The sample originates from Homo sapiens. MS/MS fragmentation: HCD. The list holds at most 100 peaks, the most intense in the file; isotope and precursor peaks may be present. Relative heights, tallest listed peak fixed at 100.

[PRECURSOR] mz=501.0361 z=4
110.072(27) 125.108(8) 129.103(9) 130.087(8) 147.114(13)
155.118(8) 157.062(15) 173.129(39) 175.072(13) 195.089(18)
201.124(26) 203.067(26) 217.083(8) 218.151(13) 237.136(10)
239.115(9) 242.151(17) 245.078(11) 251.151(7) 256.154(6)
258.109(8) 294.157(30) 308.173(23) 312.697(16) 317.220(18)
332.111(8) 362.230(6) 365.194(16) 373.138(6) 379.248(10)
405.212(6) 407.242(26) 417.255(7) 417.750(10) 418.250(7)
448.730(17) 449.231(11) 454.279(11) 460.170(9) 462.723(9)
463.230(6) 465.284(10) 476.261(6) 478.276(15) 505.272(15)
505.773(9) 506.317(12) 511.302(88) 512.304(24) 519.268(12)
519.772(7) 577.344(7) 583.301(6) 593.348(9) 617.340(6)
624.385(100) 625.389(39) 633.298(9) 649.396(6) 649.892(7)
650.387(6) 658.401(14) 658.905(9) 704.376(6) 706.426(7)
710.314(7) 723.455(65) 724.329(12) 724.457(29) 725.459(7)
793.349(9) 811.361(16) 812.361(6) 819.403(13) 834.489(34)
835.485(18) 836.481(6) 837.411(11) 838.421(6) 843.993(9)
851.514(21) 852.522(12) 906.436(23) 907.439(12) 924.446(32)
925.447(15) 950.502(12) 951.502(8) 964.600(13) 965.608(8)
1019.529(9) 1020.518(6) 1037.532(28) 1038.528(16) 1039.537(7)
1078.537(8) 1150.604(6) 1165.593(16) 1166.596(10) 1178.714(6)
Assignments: 147.114 [y1] | 218.151 [y2] | 317.220 [y3] | 454.279 [y4] | 511.302 [y5] | 256.154 [y5++] | 624.385 [y6] | 312.697 [y6++] | 723.455 [y7] | 362.230 [y7++] | 851.514 [y8] | 964.600 [y9] | 658.401 [y12++] | 201.124 [b2] | 924.446 [b8] | 462.723 [b8++] | 1037.532 [b9] | 519.268 [b9++] | 129.103 [y1-H2O] | 130.087 [y1-NH3] | 706.426 [y7-NH3] | 834.489 [y8-NH3] | 417.750 [y8-NH3++] | 649.396 [y12-H2O++] | 906.436 [b8-H2O] | 1019.529 [b9-H2O] | 173.129 [a2] | 175.072 [internal SD-CO] | 195.089 [internal GH] | 203.067 [internal SD] | 217.083 [internal DE-CO] | 237.136 [internal HV] | 239.115 [internal HT] | 242.151 [internal QI] | 245.078 [internal DE] | 251.151 [internal IH] | 258.109 [internal EQ] | 294.157 [internal GHV] | 308.173 [internal LGH] | 332.111 [internal SDE] | 365.194 [internal GHVA] | 373.138 [internal DEQ] | 407.242 [internal VLGH] | 460.170 [internal SDEQ] | 465.284 [internal IHTI] | 110.072 [H immonium] | 418.250 [y8-NH3++ isotope] | 512.304 [y5 isotope] | 519.772 [b9++ isotope] | 625.389 [y6 isotope] | 649.892 [y12-H2O++ isotope] | 658.905 [y12++ isotope] | 724.457 [y7 isotope] | 725.459 [y7 2nd isotope] | 852.522 [y8 isotope] | 907.439 [b8-H2O isotope] | 925.447 [b8 isotope] | 965.608 [y9 isotope] | 1038.528 [b9 isotope] | 1039.537 [b9 2nd isotope]
Peptide call: LSDEQIHTILQVLGHVAK [99%]
Mods: none
Elemental formula: C89H149N25O27
Calculated mass: 2000.1055 Da
Precursor mass error: +4.9 ppm
Matched intensity: 74%
Bonds covered: 12 of 17
From protein: E3 ubiquitin-protein ligase RNF25 (RNF25, Q96BH1)
Position in protein: 89-106
Order not fixed by the main ion series: L1-S2, D3-I6, H7-T8